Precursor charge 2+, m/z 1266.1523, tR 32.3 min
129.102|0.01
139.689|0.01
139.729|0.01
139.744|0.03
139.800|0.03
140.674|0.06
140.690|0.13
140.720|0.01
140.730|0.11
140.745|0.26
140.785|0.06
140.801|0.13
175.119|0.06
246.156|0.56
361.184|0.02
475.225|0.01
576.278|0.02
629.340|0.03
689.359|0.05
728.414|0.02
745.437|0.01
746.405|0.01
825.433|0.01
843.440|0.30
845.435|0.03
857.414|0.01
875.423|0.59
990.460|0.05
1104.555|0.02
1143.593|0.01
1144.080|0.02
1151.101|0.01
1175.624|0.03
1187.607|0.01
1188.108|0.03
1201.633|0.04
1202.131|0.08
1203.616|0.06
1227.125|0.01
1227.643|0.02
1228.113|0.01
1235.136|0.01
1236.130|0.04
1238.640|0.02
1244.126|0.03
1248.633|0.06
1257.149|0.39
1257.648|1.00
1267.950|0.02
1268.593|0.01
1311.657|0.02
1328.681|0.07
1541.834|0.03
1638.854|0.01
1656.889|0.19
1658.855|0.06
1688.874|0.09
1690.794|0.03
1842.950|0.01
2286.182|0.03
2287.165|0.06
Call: EVLMRVDFNVPLKDGEITNDAR (99%)
Mods: none | Elemental formula: C109H179N31O36S | Calculated mass: 2530.2850 Da | Matched intensity: 74% | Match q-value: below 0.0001 | Protein: Phosphoglycerate kinase (pgk, B2UKW8) | Neutral mass: 2530.290 Da
Identified fragments:
175.119	y1
246.156	y2
361.184	y3
475.225	y4
576.278	y5
629.340	b5
689.359	y6
728.414	b6
825.433	b7-H2O
843.440	b7
857.414	y8-H2O
875.423	y8
990.460	y9
1104.555	b9
1143.593	b20^2
1175.624	a10
1201.633	y21^2
1202.131	y21^2 M+1
1203.616	b10
1257.149	parent-H2O^2
1257.648	parent-NH3^2
1311.657	y12-NH3
1328.681	y12
1541.834	b13
1638.854	b14-H2O
1656.889	b14
1688.874	y15
1842.950	b16
2286.182	b20

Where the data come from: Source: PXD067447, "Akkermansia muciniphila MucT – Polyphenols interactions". Organism(s): Akkermansia muciniphila ATCC BAA-835. The sample: strain: MucT (ATCC BAA-835); material: cells; medium: basal medium; treatment: vehicle control; time: 21 h. The peptides come from proteins digested with trypsin. These are HCD spectra acquired on Orbitrap Exploris 480.